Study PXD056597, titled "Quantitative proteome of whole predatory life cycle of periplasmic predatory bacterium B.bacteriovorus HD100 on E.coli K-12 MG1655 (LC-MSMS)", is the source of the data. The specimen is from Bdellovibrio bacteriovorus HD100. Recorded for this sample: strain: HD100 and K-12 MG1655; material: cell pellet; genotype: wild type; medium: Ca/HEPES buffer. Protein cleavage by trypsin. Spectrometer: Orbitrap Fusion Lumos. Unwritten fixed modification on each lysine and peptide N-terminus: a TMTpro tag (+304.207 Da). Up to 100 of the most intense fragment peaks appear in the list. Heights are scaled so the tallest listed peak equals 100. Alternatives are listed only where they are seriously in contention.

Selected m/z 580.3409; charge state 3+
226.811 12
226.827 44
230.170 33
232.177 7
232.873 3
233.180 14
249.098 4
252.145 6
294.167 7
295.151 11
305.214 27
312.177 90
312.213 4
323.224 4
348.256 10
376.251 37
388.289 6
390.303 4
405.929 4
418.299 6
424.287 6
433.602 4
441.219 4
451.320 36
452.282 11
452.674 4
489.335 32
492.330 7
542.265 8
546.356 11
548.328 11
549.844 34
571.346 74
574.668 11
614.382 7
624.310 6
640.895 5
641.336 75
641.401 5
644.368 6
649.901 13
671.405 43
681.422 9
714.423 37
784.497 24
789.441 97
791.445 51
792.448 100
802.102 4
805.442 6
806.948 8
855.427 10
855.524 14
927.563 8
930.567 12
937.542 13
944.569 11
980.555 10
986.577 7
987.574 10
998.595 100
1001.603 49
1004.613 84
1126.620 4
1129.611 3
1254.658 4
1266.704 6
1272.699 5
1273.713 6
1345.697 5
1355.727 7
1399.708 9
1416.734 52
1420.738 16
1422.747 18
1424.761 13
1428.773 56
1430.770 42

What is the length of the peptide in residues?
9 amino acid residues.

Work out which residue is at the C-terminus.
Arginine (R).

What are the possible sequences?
{"FKVDVTEHR": "high, 99%"}

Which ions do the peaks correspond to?
294.167 (y_2-H2O); 295.151 (y_2-NH3); 305.214 (cleaved tag); 312.177 (y_2); 424.287 (a_1); 441.219 (y_3); 452.282 (b_1); 492.330 (b_3(2+)); 542.265 (y_4); 549.844 (b_4(2+)); 574.668 (parent-NH3(3+)); 624.310 (y_5-NH3); 640.895 (b_6-H2O(2+)); 641.336 (y_5); 641.401 (b_6-H2O(2+) isotope); 644.368 (y_8(2+)); 649.901 (b_6(2+)); 714.423 (b_7(2+)); 855.427 (y_7)